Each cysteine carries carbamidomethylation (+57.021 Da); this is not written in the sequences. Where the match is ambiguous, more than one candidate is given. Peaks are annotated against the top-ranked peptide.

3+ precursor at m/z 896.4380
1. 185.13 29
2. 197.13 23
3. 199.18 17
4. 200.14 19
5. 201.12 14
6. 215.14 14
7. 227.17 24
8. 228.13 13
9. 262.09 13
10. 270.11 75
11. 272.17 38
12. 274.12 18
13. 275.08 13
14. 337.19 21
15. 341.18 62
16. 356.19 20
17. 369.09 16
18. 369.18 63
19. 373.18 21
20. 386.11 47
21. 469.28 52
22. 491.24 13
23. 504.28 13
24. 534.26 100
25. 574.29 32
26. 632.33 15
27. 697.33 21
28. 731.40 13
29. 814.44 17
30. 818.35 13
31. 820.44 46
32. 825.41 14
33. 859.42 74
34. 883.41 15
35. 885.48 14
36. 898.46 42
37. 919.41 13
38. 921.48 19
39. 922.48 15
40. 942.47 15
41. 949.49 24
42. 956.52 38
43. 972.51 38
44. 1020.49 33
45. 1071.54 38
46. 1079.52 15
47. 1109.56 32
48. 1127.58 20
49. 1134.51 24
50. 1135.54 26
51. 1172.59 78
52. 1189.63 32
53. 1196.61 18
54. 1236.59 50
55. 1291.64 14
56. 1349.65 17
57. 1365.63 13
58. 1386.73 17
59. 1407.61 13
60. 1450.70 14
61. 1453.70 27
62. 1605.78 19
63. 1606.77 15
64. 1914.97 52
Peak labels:
* 272.17 = y2 +PR
* 574.29 = y5 +SQS
* 859.42 = y8 +GLD
* 972.51 = y9 +L
* 1109.56 = y10 +H
* 1196.61 = y11 +S
* 215.14 = b2 +IT
* 197.13 = b2-H2O
Peptide candidates:
1) ITPMHDESEPILQSHLGLDSQSPR	90%
Elemental formula: C114H183N33O40S | Calculated mass: 2686.3021 Da | Intensity explained: 15% | Residues the ladder does not order: I1-T2, P3-Q13, G17-D19, S20-S22, P23-R24

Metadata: The sample originates from Schistosoma mansoni. Sample conditions: material: male head; time: adult, 45 days after mouse infection; sex: male. Protease for the digest: trypsin.